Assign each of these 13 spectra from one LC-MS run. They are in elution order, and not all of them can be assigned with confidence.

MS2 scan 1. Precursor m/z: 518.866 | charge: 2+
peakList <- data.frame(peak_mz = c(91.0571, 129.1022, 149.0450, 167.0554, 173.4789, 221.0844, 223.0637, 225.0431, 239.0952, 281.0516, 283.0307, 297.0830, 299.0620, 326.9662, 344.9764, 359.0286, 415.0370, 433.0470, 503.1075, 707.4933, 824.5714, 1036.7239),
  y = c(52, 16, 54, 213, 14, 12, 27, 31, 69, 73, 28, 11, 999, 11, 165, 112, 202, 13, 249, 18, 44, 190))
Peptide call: VLPKKPKKV (60%); alternatively another sequence or form (40%)
Neutral mass: 1035.717 Da
Annotation:
824.5714,y7
1036.7239,p

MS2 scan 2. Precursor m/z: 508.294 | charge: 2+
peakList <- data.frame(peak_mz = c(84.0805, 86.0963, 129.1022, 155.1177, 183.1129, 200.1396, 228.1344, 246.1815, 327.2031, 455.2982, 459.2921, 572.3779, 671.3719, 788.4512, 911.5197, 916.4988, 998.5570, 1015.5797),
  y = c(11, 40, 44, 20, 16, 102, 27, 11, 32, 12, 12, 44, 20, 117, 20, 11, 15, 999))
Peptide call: NISEPTKKV (85%); alternatively another sequence or form (15%)
PTMs: none
Matched intensity: 90%
Protein match: Fibrinogen silencer-binding protein (FSBP, O95073)
Residues: 96-104
Neutral mass: 1014.573 Da
Residues the ladder does not order: N1-I2, S3-E4, P5-K7, K8-V9
Annotation:
84.0805,imm(K-NH3)
86.0963,imm(L/I)
200.1396,a2
228.1344,b2
246.1815,y2
327.2031,int PTK
455.2982,int PTKK
572.3779,y5
788.4512,y7
1015.5797,p

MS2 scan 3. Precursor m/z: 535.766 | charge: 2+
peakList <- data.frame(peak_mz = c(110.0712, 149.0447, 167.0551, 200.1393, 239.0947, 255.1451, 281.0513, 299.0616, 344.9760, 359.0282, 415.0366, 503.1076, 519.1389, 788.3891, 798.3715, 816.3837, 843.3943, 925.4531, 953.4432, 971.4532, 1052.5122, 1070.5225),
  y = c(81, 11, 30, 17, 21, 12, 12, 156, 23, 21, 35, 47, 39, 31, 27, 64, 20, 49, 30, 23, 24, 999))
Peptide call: NIDRETSHV (90%)
PTMs: none
Matched intensity: 75%
Protein match: E3 ubiquitin-protein transferase MAEA (MAEA, Q7L5Y9)
Residues: 39-47
Neutral mass: 1069.517 Da
Residues the ladder does not order: N1-I2, D3-S7
Annotation:
110.0712,imm(H)
200.1393,a2
255.1451,y2
788.3891,a7
798.3715,b7-H2O
816.3837,b7
843.3943,y7
925.4531,a8
953.4432,b8
1070.5225,p

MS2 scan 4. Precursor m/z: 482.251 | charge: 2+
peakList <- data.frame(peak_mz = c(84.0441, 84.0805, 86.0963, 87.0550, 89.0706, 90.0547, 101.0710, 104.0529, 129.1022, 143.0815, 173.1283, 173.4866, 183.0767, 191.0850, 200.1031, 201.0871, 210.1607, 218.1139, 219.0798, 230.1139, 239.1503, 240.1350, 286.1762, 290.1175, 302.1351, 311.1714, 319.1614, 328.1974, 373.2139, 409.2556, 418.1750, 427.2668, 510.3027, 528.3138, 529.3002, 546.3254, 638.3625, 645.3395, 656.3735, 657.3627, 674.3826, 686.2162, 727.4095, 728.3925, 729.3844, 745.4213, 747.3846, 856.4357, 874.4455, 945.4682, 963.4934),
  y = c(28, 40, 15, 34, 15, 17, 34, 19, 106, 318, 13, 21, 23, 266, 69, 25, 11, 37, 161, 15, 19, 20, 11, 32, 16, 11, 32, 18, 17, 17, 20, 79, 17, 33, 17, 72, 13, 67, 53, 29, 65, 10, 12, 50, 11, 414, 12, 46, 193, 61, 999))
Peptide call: SMAQKVTQA (99%)
PTMs: none
Matched intensity: 80%
Protein match: T cell receptor alpha variable 19 (TRAV19, A0A0A6YYK7)
Residues: 19-27
Neutral mass: 962.487 Da
Residues the ladder does not order: S1-M2, K5-V6
Annotation:
84.0441,imm(Q-NH3)
84.0805,imm(K-NH3)
90.0547,y1
101.0710,imm(Q)
104.0529,imm(M)
191.0850,a2
200.1031,y2-H2O
201.0871,y2-NH3
218.1139,y2
219.0798,b2
230.1139,int TQ
290.1175,b3
302.1351,y3-NH3
319.1614,y3
328.1974,int AQK
373.2139,y7^2
418.1750,b4
427.2668,int AQKV
528.3138,y5-H2O
529.3002,y5-NH3
546.3254,y5
645.3395,b6
656.3735,y6-H2O
657.3627,y6-NH3
674.3826,y6
727.4095,y7-H2O
728.3925,y7-NH3
745.4213,y7
856.4357,b8-H2O
874.4455,b8
963.4934,p

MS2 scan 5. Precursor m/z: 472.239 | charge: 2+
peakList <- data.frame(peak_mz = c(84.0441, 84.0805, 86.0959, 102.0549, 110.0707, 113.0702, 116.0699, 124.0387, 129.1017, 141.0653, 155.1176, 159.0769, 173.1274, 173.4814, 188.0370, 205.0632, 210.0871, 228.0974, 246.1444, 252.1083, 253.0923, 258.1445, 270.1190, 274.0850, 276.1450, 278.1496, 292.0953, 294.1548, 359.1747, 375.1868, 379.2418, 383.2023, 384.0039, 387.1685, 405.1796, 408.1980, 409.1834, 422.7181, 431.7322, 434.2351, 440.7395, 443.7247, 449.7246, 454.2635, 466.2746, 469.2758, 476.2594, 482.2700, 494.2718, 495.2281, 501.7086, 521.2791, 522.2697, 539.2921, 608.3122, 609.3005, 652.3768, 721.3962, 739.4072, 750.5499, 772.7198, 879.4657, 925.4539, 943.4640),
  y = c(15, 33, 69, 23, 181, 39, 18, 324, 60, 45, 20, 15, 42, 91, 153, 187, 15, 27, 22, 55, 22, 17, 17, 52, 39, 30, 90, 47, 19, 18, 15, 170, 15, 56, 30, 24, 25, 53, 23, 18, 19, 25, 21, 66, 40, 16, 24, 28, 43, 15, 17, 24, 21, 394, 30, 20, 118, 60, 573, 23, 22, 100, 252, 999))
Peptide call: GM[Oxidation]SIGVHNI (99%)
PTMs: oxidation on M2
Matched intensity: 64%
Protein match: Oxysterol-binding protein-related protein 9 (OSBPL9, Q96SU4)
Residues: 531-539
Neutral mass: 942.463 Da
Residues the ladder does not order: N8-I9
Annotation:
86.0959,imm(L/I)
110.0707,imm(H)
141.0653,b2-CH4SO
205.0632,b2
228.0974,b3-CH4SO
246.1444,y2
252.1083,int HN
258.1445,int SIG
274.0850,b3-H2O
292.0953,b3
294.1548,int GVH
383.2023,y3
387.1685,b4-H2O
405.1796,b4
408.1980,int GVHN
443.7247,y8^2
482.2700,y4
522.2697,y5-NH3
539.2921,y5
652.3768,y6
721.3962,y7-H2O
739.4072,y7
943.4640,p

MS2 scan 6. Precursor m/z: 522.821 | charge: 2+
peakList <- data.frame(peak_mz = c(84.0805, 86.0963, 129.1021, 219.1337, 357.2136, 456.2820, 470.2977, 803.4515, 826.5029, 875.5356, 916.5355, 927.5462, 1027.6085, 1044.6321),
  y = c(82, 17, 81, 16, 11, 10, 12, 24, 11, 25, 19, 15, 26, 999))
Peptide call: KLDIKVETV (90%)
PTMs: none
Matched intensity: 89%
Protein match: Kin of IRRE-like protein 1 (KIRREL1, Q96J84)
Residues: 535-543
Neutral mass: 1043.627 Da
Residues the ladder does not order: K5-E7
Annotation:
84.0805,imm(K-NH3)
86.0963,imm(L/I)
219.1337,y2
357.2136,b3
470.2977,b4
803.4515,y7
826.5029,b7
916.5355,y8
927.5462,b8
1044.6321,p

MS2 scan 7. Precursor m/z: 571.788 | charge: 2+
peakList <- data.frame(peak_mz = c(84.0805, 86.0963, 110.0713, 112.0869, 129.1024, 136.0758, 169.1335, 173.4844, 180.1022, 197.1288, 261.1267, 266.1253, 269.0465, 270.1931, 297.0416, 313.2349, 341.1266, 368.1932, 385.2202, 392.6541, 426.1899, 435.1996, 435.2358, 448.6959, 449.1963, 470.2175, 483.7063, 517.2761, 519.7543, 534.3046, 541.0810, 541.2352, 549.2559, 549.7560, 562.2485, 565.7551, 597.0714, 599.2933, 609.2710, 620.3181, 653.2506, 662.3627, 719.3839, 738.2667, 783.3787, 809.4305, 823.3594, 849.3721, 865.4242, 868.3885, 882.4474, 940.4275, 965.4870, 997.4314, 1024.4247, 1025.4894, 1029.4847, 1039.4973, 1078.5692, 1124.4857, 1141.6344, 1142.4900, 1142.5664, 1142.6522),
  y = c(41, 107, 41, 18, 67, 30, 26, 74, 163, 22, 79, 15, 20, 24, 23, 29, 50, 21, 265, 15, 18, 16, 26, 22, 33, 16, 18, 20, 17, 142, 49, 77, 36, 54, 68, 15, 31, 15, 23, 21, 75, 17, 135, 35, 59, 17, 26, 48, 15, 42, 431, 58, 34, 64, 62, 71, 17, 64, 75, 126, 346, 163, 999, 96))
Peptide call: LM[Oxidation]YGQPYRV (99%)
PTMs: oxidation on M2
Matched intensity: 44%
Protein match: Seipin (BSCL2, Q96G97)
Residues: 100-108
Neutral mass: 1141.561 Da
Residues the ladder does not order: P6-R8
Annotation:
86.0963,imm(L/I)
112.0869,imm(R-NH3)
136.0758,imm(Y)
197.1288,b2-CH4SO
261.1267,b2
517.2761,y4-NH3
534.3046,y4
609.2710,b5
662.3627,y5
719.3839,y6
865.4242,y7-NH3
882.4474,y7
965.4870,y8-CH4SO
1025.4894,b8
1029.4847,y8
1142.5664,p

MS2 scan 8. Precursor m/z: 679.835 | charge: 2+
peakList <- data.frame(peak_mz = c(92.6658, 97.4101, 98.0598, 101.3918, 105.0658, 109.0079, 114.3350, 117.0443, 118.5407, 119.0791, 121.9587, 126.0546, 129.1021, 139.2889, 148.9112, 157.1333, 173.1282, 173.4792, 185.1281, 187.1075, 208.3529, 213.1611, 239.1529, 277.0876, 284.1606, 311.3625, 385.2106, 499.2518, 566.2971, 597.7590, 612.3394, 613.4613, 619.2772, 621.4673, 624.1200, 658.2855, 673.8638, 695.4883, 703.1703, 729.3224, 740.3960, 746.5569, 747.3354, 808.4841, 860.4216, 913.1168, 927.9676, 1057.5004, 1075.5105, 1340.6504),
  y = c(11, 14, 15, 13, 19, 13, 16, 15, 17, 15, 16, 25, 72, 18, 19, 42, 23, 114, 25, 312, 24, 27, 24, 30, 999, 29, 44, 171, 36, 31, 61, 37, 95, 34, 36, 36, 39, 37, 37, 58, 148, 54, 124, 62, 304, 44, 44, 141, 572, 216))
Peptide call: ATM[Oxidation]EGIGAIGGTPPA (90%)
PTMs: oxidation on M3
Matched intensity: 72%
Protein match: Non-POU domain-containing octamer-binding protein (NONO, Q15233)
Residues: 439-453
Neutral mass: 1357.655 Da
Residues the ladder does not order: A1-I6, G7-A8, P14-A15
Annotation:
157.1333,int AI-CO
185.1281,int AI
187.1075,y2
277.0876,int M[Oxidation]E
284.1606,y3
385.2106,y4
499.2518,y6
612.3394,y7
619.2772,b6
658.2855,b7-H2O
729.3224,b8-H2O
740.3960,y9
747.3354,b8
860.4216,b9
1057.5004,b12-H2O
1075.5105,b12

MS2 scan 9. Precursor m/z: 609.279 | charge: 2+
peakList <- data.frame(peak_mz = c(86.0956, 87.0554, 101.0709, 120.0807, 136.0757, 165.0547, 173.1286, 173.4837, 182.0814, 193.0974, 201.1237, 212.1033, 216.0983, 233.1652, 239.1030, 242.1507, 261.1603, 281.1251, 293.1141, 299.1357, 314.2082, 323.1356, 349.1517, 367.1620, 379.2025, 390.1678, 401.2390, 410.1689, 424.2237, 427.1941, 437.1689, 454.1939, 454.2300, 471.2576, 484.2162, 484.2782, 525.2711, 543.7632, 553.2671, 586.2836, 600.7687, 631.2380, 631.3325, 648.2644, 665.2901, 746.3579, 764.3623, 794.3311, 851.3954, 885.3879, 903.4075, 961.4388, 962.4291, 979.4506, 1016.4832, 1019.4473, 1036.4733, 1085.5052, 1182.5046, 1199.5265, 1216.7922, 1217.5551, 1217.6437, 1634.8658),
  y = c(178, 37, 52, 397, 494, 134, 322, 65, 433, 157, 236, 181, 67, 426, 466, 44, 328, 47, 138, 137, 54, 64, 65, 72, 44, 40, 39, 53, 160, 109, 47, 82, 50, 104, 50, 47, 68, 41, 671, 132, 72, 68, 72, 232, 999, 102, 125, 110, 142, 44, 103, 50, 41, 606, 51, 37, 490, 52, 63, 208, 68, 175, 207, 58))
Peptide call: FLYEPNSQGY (99%)
PTMs: none
Matched intensity: 75%
Protein match: SURP and G-patch domain-containing protein 1 (SUGP1, Q8IWZ8)
Residues: 297-306
Neutral mass: 1216.543 Da
Residues the ladder does not order: F1-L2, P5-N6
Annotation:
86.0956,imm(L/I)
87.0554,imm(N)
101.0709,imm(Q)
120.0807,imm(F)
136.0757,imm(Y)
182.0814,y1
212.1033,int PN
216.0983,int SQ
233.1652,a2
239.1030,y2
261.1603,b2
281.1251,int PNS-H2O
293.1141,int YE
299.1357,int PNS
349.1517,y3-H2O
367.1620,y3
390.1678,int YEP
424.2237,b3
427.1941,int PNSQ
437.1689,y4-NH3
454.1939,y4
484.2162,int PNSQG
525.2711,a4
553.2671,b4
600.7687,p-NH3^2
648.2644,y6-NH3
665.2901,y6
746.3579,b6-H2O
764.3623,b6
794.3311,y7
851.3954,b7
961.4388,b8-H2O
962.4291,b8-NH3
979.4506,b8
1019.4473,b9-NH3
1036.4733,b9
1217.5551,p
Probable second peptide in the scan: SILSTEDPNQL, 2+, precursor 608.81. Ions: b2 201.1237, b3 314.2082, b4 401.2390, y4 471.2576, y5 586.2836, b6 631.3325, y8 903.4075, b10 1085.5052

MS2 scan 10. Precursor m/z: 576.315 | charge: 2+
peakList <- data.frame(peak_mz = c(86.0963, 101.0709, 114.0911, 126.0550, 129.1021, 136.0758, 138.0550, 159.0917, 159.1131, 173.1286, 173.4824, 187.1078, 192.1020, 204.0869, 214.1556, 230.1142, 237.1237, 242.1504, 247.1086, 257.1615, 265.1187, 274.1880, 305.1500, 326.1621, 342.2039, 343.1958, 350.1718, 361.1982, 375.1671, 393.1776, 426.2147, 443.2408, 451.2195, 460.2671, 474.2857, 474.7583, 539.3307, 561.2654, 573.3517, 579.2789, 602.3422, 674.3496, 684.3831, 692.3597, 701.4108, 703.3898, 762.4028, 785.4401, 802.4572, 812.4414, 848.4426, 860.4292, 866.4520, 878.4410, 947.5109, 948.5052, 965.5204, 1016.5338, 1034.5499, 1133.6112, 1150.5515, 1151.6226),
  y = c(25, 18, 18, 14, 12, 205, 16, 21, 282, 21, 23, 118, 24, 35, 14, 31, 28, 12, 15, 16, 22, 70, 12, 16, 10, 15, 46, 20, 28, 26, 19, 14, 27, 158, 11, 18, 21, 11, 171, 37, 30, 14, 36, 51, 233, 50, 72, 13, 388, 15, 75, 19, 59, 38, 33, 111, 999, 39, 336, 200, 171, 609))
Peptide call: SVYTQIWRV (99%)
PTMs: none
Matched intensity: 79%
Protein match: Regulatory-associated protein of mTOR (RPTOR, Q8N122)
Residues: 806-814
Neutral mass: 1150.615 Da
Residues the ladder does not order: S1-V2
Annotation:
86.0963,imm(L/I)
101.0709,imm(Q)
136.0758,imm(Y)
159.0917,imm(W)
159.1131,a2
187.1078,b2
214.1556,int QI-CO
230.1142,int TQ
237.1237,int YT-CO
242.1504,int QI
247.1086,int YT-H2O
257.1615,y2-NH3
265.1187,int YT
274.1880,y2
343.1958,int TQI
350.1718,b3
375.1671,int YTQ-H2O
393.1776,int YTQ
443.2408,y3-NH3
451.2195,b4
460.2671,y3
561.2654,b5-H2O
573.3517,y4
579.2789,b5
674.3496,b6-H2O
684.3831,y5-NH3
692.3597,b6
701.4108,y5
802.4572,y6
860.4292,b7-H2O
878.4410,b7
947.5109,y7-H2O
965.5204,y7
1016.5338,b8-H2O
1034.5499,b8
1151.6226,p

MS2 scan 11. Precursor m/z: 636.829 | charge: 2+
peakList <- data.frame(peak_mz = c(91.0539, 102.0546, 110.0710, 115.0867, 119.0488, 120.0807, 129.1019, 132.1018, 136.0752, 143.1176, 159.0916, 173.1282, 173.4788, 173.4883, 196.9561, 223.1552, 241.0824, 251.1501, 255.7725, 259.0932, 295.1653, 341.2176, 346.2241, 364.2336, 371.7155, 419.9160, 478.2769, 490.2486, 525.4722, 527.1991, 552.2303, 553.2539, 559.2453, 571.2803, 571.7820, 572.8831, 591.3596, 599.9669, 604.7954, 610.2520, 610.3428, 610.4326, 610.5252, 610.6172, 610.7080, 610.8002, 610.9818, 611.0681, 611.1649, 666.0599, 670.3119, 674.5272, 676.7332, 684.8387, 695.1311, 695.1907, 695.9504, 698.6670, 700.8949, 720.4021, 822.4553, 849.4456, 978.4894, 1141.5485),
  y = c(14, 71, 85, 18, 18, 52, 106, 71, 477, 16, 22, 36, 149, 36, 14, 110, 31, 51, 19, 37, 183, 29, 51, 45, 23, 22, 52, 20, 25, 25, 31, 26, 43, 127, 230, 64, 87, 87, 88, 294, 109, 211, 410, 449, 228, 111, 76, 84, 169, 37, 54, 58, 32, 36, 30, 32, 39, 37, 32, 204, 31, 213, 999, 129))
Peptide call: HILNLEEEYL (99%)
PTMs: none
Matched intensity: 45%
Protein match: Vigilin (HDLBP, Q00341)
Residues: 1189-1198
Neutral mass: 1271.643 Da
Residues the ladder does not order: H1-I2
Annotation:
102.0546,imm(E)
110.0710,imm(H)
132.1018,y1
136.0752,imm(Y)
223.1552,a2
241.0824,int EE-H2O
251.1501,b2
259.0932,int EE
295.1653,y2
341.2176,int ILN
346.2241,b3-H2O
364.2336,b3
478.2769,b4
553.2539,y4
571.2803,b9^2
591.3596,b5
720.4021,b6
849.4456,b7
978.4894,b8
1141.5485,b9

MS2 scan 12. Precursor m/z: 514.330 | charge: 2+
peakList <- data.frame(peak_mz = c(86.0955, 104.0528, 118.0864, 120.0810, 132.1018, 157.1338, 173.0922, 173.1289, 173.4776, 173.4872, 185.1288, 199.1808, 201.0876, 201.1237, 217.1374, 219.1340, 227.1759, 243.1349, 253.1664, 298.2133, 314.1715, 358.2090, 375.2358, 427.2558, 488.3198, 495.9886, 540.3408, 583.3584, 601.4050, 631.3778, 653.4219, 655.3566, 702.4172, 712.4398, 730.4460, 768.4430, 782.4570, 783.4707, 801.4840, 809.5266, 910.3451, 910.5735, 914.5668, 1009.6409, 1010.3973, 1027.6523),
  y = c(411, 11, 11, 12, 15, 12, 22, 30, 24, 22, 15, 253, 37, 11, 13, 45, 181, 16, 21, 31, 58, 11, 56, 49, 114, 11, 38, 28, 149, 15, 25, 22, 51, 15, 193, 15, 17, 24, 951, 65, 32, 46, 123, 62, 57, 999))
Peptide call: LLAELLRTV (95%)
PTMs: none
Matched intensity: 90%
Protein match: Probable E3 ubiquitin-protein ligase HECTD4 (HECTD4, Q9Y4D8)
Residues: 2755-2763
Neutral mass: 1026.645 Da
Residues the ladder does not order: none
Annotation:
86.0955,imm(L/I)
118.0864,y1
157.1338,int LA-CO
173.0922,int AE-CO
185.1288,int LA
199.1808,a2
201.0876,int AE
201.1237,y2-H2O
219.1340,y2
227.1759,b2
243.1349,int EL
298.2133,b3
314.1715,int LAE
358.2090,y3-NH3
375.2358,y3
427.2558,b4
488.3198,y4
540.3408,b5
601.4050,y5
653.4219,b6
712.4398,y6-H2O
730.4460,y6
783.4707,y7-H2O
801.4840,y7
809.5266,b7
910.5735,b8
914.5668,y8
1027.6523,p

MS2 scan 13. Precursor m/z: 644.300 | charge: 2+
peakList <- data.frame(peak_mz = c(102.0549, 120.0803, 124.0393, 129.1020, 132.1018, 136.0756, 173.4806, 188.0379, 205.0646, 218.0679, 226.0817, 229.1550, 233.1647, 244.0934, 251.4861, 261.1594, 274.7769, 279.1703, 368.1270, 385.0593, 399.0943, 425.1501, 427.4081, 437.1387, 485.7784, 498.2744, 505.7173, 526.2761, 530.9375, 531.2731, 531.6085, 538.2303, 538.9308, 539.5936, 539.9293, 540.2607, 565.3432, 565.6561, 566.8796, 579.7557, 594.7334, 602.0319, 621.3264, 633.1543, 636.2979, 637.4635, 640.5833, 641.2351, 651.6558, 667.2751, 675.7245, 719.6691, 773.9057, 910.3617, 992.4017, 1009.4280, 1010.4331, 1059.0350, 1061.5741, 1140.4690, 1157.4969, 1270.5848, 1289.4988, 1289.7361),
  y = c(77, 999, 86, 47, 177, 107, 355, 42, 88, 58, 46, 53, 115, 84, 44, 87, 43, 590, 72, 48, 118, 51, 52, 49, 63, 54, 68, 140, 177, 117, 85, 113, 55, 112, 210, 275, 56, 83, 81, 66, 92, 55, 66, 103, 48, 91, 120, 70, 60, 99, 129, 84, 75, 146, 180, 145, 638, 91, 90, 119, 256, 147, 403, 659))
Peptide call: GM[Oxidation]YGIENEVFL (99%)
PTMs: oxidation on M2
Matched intensity: 33%
Protein match: L-lactate dehydrogenase B chain (LDHB, P07195)
Residues: 280-290
Neutral mass: 1286.585 Da
Residues the ladder does not order: G1-M2, N7-E8
Annotation:
102.0549,imm(E)
120.0803,imm(F)
132.1018,y1
136.0756,imm(Y)
205.0646,b2
261.1594,y2-H2O
279.1703,y2
368.1270,b3
425.1501,b4
538.2303,b5
621.3264,y5
667.2751,b6
910.3617,b8
992.4017,b9-NH3
1009.4280,b9

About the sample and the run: Derived from Homo sapiens. Recorded for this sample: run type: fraction series; strain: SK-N-MC expressing HLA-A*02:01; material: cells; health: Ewing sarcoma; treatment: untreated; extract: HLA class I peptides (bb7.2 immunoprecipitation); fraction: 9. Protease digestion: not performed. Which instrument? Orbitrap Fusion.